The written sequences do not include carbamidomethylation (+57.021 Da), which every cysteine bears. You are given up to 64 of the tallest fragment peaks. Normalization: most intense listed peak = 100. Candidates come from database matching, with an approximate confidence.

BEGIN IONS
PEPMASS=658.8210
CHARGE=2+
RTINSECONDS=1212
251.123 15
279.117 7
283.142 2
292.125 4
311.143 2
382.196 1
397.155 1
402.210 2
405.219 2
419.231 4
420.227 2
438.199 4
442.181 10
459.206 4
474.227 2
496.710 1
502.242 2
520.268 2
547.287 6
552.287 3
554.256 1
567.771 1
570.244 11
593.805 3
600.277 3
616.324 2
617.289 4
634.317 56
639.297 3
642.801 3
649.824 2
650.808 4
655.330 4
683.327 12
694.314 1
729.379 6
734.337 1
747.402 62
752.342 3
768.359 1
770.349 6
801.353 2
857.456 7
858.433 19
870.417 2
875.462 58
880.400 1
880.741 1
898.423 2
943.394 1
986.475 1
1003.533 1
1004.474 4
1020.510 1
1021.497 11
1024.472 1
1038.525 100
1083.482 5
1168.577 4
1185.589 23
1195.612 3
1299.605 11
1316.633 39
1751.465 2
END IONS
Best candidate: MFYQLSQNASK, 99%
Modified residues: none | Elemental formula: C58H89N15O18S | Theoretical neutral mass: 1315.6231 Da | Precursor error: +3.3 ppm | Intensity explained: 85% | Backbone bonds with an ion: 8 of 10 | Taxon: Phytophthora nicotianae | Observed mass: 1315.627 Da | Residues whose order the peaks leave open: N8-A9, S10-K11
Ion assignments:
419.231: y(4)
547.287: y(5)
634.317: y(6)
747.402: y(7)
875.462: y(8)
1038.525: y(9)
1185.589: y(10)
279.117: b(2)
442.181: b(3)
570.244: b(4)
683.327: b(5)
770.349: b(6)
898.423: b(7)
1083.482: b(9)
617.289: y(6)-17
729.379: y(7)-18
857.456: y(8)-18
858.433: y(8)-17
1020.510: y(9)-18
1021.497: y(9)-17
1168.577: y(10)-17
752.342: b(6)-18
880.400: b(7)-18
251.123: a(2)
655.330: a(5)
870.417: a(7)
649.824: prec-18^2+
1316.633: prec
552.287: internal-FYQL

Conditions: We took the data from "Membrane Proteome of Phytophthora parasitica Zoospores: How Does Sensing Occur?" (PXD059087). Source species: Phytophthora nicotianae. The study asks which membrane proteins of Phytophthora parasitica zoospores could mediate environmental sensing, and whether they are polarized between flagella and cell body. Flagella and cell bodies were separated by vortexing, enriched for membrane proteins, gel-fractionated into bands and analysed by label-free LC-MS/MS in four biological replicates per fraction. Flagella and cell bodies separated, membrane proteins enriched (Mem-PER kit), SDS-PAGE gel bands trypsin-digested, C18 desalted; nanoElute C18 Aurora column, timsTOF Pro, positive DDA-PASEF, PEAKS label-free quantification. Conditions of this sample: material: zoospore flagella membrane fraction; time: zoospore stage; medium: V8 liquid medium, then 2% water agar for 7 days, zoospores released in water; extract: membrane-enriched (Mem-PER), SDS-PAGE gel band in-gel tryptic digest. Digested with trypsin. Recorded on timsTOF Pro.